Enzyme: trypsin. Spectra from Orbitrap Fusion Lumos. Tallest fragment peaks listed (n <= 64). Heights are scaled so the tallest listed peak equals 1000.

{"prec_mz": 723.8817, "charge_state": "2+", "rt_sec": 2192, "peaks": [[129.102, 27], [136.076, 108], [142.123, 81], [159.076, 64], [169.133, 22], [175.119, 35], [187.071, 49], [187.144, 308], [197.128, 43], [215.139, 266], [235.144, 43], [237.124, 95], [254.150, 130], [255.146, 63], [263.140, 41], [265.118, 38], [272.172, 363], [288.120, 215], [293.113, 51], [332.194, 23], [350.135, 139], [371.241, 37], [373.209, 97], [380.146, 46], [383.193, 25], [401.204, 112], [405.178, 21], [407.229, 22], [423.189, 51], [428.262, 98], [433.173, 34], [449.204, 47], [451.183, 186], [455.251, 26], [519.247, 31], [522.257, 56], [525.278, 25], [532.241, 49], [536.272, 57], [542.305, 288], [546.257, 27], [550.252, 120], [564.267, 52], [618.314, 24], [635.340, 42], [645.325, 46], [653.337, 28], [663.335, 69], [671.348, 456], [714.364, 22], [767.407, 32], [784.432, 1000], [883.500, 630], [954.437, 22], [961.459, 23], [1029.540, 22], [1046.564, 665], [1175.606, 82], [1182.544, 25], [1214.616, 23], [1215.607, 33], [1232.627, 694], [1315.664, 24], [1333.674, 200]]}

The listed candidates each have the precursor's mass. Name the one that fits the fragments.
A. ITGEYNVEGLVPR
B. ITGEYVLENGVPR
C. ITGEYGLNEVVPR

Candidate B.

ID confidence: 99%
Peak identities: y7 at 784.432 | y11 at 1232.627 | y9 at 1046.564 | y8 at 883.500 | y6 at 671.348 | y2 at 272.172 | a2 at 187.144 | y5 at 542.305 | b2 at 215.139 | int(TGE) at 288.120 | y12 at 1333.674 | int(TGEY) at 451.183 | int(GEY) at 350.135 | b3-H2O at 254.150 | b4 at 401.204 | immonium Y at 136.076 | y4 at 428.262 | a4 at 373.209 | b11 at 1175.606 | b6 at 663.335 | int(TG) at 159.076 | y2-NH3 at 255.146 | a5 at 536.272 | b5 at 564.267 | int(EY) at 293.113 | int(GE) at 187.071 | int(GEYV) at 449.204 | b6-H2O at 645.325 | int(YV-CO) at 235.144 | b2-H2O at 197.128 | a6 at 635.340 | int(YV) at 263.140 | y3 at 371.241 | y1 at 175.119 | y11-NH3 at 1215.607 | y7-NH3 at 767.407 | y6-H2O at 653.337 | b5-H2O at 546.257 | y5-NH3 at 525.278 | b4-H2O at 383.193 | y12-H2O at 1315.664 | y11-H2O at 1214.616 | y9-NH3 at 1029.540
Looks chimeric with: TYDLC[+57.0215]ESFVANK [z=2] - b2 at 265.118 | y3 at 332.194 | b3 at 380.146 | y8 at 954.437 | y10 at 1182.544